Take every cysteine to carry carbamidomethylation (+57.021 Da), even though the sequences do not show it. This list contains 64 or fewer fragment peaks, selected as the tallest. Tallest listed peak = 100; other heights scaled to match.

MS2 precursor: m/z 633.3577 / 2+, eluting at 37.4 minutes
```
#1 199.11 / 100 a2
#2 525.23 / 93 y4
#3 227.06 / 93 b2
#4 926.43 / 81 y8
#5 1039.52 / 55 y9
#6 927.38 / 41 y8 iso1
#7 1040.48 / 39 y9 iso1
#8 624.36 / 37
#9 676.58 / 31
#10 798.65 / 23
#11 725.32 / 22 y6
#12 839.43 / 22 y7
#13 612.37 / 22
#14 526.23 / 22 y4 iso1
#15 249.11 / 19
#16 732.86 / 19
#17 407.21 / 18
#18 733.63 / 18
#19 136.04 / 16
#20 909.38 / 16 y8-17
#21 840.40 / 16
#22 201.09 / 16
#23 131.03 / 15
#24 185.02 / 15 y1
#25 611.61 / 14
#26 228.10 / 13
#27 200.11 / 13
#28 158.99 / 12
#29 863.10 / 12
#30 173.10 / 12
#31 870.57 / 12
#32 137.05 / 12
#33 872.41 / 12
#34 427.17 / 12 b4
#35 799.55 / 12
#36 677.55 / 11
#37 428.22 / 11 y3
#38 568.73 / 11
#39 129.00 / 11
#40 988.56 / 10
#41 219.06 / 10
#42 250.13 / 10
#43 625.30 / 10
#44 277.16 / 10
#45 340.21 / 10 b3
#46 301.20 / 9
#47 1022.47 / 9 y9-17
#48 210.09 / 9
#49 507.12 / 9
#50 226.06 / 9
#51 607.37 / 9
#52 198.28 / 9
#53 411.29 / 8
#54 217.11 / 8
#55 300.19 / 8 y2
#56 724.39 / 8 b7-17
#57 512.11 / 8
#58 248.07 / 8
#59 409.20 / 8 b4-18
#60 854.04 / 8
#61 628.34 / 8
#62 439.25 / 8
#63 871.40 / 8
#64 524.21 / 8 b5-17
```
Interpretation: LIISNTVPQDR[Label:13C(6)15N(4)] (very high, 99%)
Modifications: a heavy SILAC label on R11; Formula: C48[13C]6H94N12[15N]4O18; Mass error: -0.5 ppm; Intensity explained: 54%; Bond coverage: 8 of 10; Source protein: Ribose-phosphate pyrophosphokinase 5 (PRS5, Q12265); Residues: 446-456; Protein's organism: Saccharomyces cerevisiae; Neutral mass: 1264.701 Da; Order taken from the database: T6-V7

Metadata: Source organism: Saccharomyces cerevisiae. Sample details: material: chromatin fraction. Digested with trypsin. Instrument: Orbitrap Fusion; fragmentation: HCD. Fragments were measured at unit resolution, so match them within 0.5 m/z.